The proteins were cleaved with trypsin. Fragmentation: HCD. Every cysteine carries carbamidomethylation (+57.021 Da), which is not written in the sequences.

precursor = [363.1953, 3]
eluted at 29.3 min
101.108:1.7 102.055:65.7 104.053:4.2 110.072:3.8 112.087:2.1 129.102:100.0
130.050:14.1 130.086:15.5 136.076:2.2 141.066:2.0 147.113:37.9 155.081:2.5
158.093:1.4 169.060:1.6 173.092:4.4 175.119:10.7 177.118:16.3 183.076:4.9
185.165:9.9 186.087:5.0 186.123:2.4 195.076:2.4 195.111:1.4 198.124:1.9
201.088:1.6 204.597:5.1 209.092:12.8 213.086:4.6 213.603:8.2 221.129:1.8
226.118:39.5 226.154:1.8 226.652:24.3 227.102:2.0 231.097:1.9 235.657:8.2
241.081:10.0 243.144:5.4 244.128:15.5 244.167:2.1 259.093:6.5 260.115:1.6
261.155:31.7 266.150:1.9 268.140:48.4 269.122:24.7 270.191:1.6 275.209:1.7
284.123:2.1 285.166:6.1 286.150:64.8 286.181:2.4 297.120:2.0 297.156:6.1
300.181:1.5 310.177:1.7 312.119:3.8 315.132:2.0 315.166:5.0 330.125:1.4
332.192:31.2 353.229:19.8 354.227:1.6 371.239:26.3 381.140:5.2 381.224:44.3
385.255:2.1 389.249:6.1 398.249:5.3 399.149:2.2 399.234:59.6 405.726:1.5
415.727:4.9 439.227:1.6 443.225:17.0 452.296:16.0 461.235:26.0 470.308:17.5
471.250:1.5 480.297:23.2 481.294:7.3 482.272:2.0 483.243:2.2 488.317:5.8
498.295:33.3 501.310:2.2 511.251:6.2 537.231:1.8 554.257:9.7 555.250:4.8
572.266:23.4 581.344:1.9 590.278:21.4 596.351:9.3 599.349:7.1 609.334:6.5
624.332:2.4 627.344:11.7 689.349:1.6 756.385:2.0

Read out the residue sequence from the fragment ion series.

The precursor has m/z 363.1953 and charge 3+, which gives a neutral mass of 1086.564 Da.

y ladder, read from the C-terminal end, beginning with water plus a proton (19.018):
y1 147.113: +128.095 = K
y2 261.155: +114.042 = N
y3 332.192: +71.037 = A
y4 461.235: +129.043 = E
y5 590.278: +129.043 = E
y6 689.349: +99.071 = V
What is left from the last y ion to MH+: 398.22 = an unassigned stretch

b series from the N-terminal end, starting value H+ (1.007):
b2 286.150: +285.143 = maybe E + R, or V + W; order not shown
b3 399.234: +113.084 = L/I
b5 627.344: +228.110 = maybe D + L/I, or E + V, or M + P; order not shown
b6 756.385: +129.041 = E
Between the last b ion and the whole peptide (MH+ - H2O): 313.18 = an unassigned stretch

These singly charged ions give only part of the sequence: [285.143 Da]LVEEANK. L stands for leucine or isoleucine, which have the same mass.

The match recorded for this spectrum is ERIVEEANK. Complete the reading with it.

285.143 = ER (calculated 285.144)
Its calculated mass is 1086.567 Da, and the precursor gives 1086.564.

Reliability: near certain, 99%
Explained peaks:
mz,ion
147.113,y_1 +K
261.155,y_2 +N
332.192,y_3 +A
461.235,y_4 +E
590.278,y_5 +E
689.349,y_6 +V
286.150,b_2 +ER
399.234,b_3 +I
627.344,b_5 +VE
756.385,b_6 +E
129.102,y_1-H2O
130.086,y_1-NH3
243.144,y_2-H2O
244.128,y_2-NH3
315.166,y_3-NH3
443.225,y_4-H2O
572.266,y_5-H2O
471.250,y_8-NH3^2
268.140,b_2-H2O
269.122,b_2-NH3
381.224,b_3-H2O
609.334,b_5-H2O
102.055,a_1
371.239,a_3
599.349,a_5
158.093,internal AN-CO
173.092,internal EA-CO
183.076,internal EA-H2O
186.087,internal AN
201.088,internal EA
231.097,internal EE-CO
241.081,internal EE-H2O
259.093,internal EE
270.191,internal RI
101.108,imm. K
112.087,imm. R-NH3